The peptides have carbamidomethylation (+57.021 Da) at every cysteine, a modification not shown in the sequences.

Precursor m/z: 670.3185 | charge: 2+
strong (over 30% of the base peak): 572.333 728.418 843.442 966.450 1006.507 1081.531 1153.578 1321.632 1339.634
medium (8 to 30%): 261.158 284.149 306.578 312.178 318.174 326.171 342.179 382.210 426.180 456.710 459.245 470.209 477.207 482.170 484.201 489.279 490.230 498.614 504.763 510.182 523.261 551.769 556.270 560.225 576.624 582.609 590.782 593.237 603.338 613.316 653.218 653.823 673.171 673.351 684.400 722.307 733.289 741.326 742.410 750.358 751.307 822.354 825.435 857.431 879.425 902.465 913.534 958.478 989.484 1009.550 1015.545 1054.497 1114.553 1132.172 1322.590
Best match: EGFYDGVIFHR 0.99
Modified residues: none
Molecular formula: C63H86N16O17
Theoretical neutral mass: 1338.6357 Da
Mass error: -9.9 ppm
Bond coverage: 7 of 10
Measured neutral mass: 1338.622 Da
Residues whose order the peaks leave open: E1-G2, G6-V7, H10-R11
Assignments: y2 312.178; y3 459.245; y4 572.333; y6 728.418; y7 843.442; y8 1006.507; y9 1153.578; y7-H2O 825.435; y8-NH3 989.484; prec 1339.634

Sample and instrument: Proteins were proteolysed with trypsin. Mass spectrometer: timsTOF Pro.